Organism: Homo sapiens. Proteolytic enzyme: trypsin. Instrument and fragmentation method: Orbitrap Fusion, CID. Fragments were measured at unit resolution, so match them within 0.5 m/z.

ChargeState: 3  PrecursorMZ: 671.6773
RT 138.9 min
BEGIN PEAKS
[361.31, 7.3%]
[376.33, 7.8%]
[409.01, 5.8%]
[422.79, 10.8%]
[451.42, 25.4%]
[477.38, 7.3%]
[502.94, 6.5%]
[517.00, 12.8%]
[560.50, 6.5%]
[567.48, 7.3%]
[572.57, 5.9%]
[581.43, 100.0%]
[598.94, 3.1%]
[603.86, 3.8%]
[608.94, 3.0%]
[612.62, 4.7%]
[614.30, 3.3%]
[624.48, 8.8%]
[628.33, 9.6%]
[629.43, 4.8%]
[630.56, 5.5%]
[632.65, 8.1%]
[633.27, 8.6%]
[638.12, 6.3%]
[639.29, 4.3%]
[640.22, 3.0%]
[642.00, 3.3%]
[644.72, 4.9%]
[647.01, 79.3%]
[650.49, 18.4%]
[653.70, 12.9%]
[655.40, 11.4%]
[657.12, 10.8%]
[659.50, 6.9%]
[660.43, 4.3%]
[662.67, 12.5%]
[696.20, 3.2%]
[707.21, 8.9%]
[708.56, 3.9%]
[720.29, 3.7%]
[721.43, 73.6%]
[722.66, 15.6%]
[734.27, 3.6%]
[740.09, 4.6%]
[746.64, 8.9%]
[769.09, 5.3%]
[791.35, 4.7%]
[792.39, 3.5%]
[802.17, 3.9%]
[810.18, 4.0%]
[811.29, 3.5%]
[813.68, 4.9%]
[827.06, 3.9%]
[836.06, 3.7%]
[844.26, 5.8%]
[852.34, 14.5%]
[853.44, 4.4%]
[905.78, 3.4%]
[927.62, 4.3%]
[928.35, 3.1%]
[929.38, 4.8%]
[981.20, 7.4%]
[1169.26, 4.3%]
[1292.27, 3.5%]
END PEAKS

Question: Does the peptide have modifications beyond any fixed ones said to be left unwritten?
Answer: Yes, this peptide has a TMT 6/10/11-plex tag on the N-terminus and a TMT 6/10/11-plex tag on K13.

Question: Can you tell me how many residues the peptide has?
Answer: A total of 13 residues.

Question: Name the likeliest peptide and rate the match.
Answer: [TMT6plex]-MAQFHGMEMPFTK[TMT6plex], very high, 99%

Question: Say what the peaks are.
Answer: y1 at 376.33 | y2 at 477.38 | y3 at 624.48 | y4 at 721.43 | y5 at 852.34 | y9++ at 653.70 | y11++ at 791.35 | y12++ at 827.06 | b3 at 560.50 | b4 at 707.21 | b5++ at 422.79 | b6++ at 451.42 | b7++ at 517.00 | b8++ at 581.43 | b9++ at 647.01 | b11++ at 769.09 | y5 isotope at 853.44

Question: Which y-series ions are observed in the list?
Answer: y1, y2, y3, y4, y5, y9, y11 and y12.